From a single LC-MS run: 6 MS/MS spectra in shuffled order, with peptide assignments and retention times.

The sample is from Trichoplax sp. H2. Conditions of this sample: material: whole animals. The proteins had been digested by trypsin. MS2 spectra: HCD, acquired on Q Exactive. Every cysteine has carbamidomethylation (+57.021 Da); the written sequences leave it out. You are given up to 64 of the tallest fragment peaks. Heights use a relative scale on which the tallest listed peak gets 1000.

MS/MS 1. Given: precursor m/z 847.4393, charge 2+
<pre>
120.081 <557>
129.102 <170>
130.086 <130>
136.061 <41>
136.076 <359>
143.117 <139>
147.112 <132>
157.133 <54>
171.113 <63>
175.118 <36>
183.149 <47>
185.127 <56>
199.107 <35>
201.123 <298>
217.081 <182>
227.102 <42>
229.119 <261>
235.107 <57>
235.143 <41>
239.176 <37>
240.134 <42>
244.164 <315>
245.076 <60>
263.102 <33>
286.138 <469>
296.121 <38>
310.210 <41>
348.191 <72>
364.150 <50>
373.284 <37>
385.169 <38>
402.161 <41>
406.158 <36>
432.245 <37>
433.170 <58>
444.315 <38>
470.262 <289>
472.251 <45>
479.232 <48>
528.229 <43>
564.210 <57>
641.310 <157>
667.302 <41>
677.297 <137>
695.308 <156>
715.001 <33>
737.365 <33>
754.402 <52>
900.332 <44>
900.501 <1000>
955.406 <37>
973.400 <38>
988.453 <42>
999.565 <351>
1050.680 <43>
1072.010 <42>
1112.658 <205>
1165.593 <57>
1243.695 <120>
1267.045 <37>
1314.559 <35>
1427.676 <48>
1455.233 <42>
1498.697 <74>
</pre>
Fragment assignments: 147.112 [y1], 373.284 [y3], 444.315 [y4], 900.501 [y8], 999.565 [y9], 1112.658 [y10], 1243.695 [y11], 217.081 [b2], 364.150 [b3], 695.308 [b6], 129.102 [y1-H2O], 130.086 [y1-NH3], 433.170 [b4-H2O], 564.210 [b5-H2O], 677.297 [b6-H2O], 157.133 [int. AL-CO], 185.127 [int. AL], 199.107 [int. PE-CO], 227.102 [int. PE], 235.107 [int. FS], 263.102 [int. DF], 310.210 [int. LVP], 479.232 [int. FSML], 528.229 [int. PETEA], 641.310 [int. PETEAL], 120.081 [immonium F]
Peptide: TDFSMLVPETEALLK - firm, 99%
RT (min): 384.0

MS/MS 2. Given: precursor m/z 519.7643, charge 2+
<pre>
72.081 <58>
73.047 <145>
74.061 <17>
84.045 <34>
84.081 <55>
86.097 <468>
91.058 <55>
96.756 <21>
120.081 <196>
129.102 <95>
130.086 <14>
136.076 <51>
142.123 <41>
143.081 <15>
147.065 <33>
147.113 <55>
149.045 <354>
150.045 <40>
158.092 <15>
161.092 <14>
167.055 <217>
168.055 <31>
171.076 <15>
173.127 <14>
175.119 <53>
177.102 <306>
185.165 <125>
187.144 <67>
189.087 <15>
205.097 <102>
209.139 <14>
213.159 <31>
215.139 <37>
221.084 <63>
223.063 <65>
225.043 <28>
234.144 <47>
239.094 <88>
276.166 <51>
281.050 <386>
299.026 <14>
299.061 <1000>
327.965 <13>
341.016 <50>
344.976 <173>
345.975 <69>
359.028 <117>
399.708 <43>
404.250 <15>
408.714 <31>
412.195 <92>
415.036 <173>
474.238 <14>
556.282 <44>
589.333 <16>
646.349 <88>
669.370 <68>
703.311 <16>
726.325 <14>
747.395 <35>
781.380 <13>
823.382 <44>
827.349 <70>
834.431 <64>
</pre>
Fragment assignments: 147.113 [y1], 234.144 [y2], 404.250 [y4], 589.333 [y6], 646.349 [y7], 747.395 [y8], 834.431 [y9], 205.097 [b2], 129.102 [y1-H2O], 130.086 [y1-NH3], 408.714 [y9-H2O++], 177.102 [a2], 74.061 [immonium T], 84.045 [immonium Q-NH3], 84.081 [immonium K-NH3], 86.097 [immonium L/I], 120.081 [immonium F]
Peptide: GFSTGGQGLSK - firm, 99%
RT (min): 64.7

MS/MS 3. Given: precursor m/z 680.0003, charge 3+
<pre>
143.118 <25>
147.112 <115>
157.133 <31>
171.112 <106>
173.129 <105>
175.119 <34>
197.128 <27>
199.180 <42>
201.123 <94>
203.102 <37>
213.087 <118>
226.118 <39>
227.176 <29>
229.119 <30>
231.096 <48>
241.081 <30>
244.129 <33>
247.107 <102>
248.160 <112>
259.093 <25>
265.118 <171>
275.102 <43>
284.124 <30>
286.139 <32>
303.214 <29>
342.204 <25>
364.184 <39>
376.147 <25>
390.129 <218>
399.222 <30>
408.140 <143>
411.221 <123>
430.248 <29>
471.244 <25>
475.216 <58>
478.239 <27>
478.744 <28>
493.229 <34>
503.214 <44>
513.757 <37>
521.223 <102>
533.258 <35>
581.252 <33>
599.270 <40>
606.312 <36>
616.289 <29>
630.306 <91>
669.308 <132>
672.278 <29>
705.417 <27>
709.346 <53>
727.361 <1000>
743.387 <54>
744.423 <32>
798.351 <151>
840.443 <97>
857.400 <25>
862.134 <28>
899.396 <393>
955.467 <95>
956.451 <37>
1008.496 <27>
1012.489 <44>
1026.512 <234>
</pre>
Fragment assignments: 147.112 [y1], 248.160 [y2], 411.221 [y3], 669.308 [y5], 798.351 [y6], 899.396 [y7], 1012.489 [y8], 171.112 [b2], 399.222 [b4], 743.387 [b7], 840.443 [b8], 955.467 [b9], 478.239 [b9++], 1026.512 [b10], 513.757 [b10++], 533.258 [y9-H2O++], 1008.496 [b10-H2O], 143.118 [a2], 284.124 [int. PDA], 286.139 [int. GID], 478.744 [b9++ M+1]
Peptide: LGIDKTDPDALTEEEYTK - firm, 99%
Probable co-eluting peptide: EYDLLPPEEQK, charge 2, m/z 680.84; its peaks: 408.140 [b3], 521.223 [b4], 630.306 [y5], 727.361 [y6]
RT (min): 170.5

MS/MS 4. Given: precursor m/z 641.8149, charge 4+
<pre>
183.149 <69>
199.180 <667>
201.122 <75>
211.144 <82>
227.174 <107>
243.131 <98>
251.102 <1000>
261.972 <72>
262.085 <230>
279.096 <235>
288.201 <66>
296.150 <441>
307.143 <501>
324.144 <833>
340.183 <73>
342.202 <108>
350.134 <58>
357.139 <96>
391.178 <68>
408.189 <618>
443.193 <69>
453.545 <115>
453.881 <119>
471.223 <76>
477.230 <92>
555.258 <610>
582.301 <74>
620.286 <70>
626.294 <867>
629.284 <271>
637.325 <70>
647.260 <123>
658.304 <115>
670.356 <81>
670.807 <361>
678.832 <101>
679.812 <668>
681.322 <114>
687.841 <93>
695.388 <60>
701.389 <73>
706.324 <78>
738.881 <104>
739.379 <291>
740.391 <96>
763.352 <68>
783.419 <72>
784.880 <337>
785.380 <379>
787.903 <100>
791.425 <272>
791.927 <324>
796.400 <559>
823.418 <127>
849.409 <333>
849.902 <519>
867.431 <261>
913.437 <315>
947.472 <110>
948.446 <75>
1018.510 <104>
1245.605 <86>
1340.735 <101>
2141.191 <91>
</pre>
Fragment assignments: 307.143 [y2], 408.189 [y3], 555.258 [y4], 626.294 [y5], 739.379 [y6], 796.400 [y7], 867.431 [y8], 324.144 [b2], 647.260 [b5], 629.284 [b10++], 679.812 [b11++], 453.545 [b11+++], 784.880 [b13++], 849.409 [b14++], 913.437 [b16++], 443.193 [b3-H2O], 620.286 [b10-H2O++], 670.807 [b11-H2O++], 296.150 [a2], 183.149 [int. PL-CO], 211.144 [int. PL], 243.131 [int. LE], 262.085 [int. TC], 340.183 [int. PLE], 453.881 [b11+++ M+1], 785.380 [b13++ M+1]
Peptide: HWHADIRPEDTPLEAGLAFTCK - firm, 99%
RT (min): 387.1

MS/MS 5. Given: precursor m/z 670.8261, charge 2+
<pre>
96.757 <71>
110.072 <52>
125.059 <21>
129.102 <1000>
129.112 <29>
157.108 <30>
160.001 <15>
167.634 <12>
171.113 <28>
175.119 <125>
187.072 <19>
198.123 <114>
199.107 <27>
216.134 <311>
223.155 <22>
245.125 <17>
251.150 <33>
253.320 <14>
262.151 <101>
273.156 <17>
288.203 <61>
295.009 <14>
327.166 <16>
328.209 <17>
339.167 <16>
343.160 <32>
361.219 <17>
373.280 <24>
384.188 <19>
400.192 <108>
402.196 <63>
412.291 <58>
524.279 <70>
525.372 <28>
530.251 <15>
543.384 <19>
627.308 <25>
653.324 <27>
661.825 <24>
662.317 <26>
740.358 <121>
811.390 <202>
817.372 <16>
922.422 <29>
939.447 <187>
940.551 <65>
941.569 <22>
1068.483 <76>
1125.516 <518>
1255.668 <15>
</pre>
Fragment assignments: 175.119 [y1], 262.151 [y2], 361.219 [y3], 524.279 [y4], 653.324 [y5], 740.358 [y6], 811.390 [y7], 939.447 [y8], 1068.483 [y9], 1125.516 [y10], 627.308 [y11++], 216.134 [b2], 273.156 [b3], 402.196 [b4], 530.251 [b5], 817.372 [b8], 157.108 [y1-H2O], 245.125 [y2-NH3], 922.422 [y8-NH3], 198.123 [b2-H2O], 199.107 [b2-NH3], 384.188 [b4-H2O], 661.825 [parent-H2O++], 662.317 [parent-NH3++], 187.072 [int. GE], 129.112 [immonium R]
Peptide: SKGEQASEYVSR - firm, 99%
RT (min): 42.1

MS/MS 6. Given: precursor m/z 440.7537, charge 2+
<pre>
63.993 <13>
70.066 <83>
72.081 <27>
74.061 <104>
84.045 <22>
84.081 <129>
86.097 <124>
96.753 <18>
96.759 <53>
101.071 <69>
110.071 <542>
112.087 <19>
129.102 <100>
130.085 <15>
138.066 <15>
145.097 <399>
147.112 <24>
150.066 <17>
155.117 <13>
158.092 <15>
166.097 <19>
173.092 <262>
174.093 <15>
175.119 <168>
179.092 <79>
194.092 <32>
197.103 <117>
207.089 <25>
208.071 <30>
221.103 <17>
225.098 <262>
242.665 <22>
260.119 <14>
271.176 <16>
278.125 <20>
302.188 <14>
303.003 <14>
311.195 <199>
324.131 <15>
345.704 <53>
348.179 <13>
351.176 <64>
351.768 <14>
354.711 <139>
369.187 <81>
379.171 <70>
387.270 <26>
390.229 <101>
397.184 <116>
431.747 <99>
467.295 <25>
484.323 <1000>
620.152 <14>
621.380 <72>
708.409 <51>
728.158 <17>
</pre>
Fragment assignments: 175.119 [y1], 387.270 [y3], 484.323 [y4], 242.665 [y4++], 621.380 [y5], 311.195 [y5++], 708.409 [y6], 354.711 [y6++], 390.229 [y7++], 173.092 [b2], 397.184 [b4], 158.092 [y1-NH3], 271.176 [y2-NH3], 467.295 [y4-NH3], 345.704 [y6-H2O++], 379.171 [b4-H2O], 74.061 [a1], 145.097 [a2], 369.187 [a4], 431.747 [parent-H2O++], 197.103 [int. SH-CO], 207.089 [int. SH-H2O], 225.098 [int. SH], 70.066 [immonium P], 72.081 [immonium V], 86.097 [immonium L/I], 110.071 [immonium H], 112.087 [immonium R-NH3]
Peptide: TASHPVLR - firm, 99%
RT (min): 40.2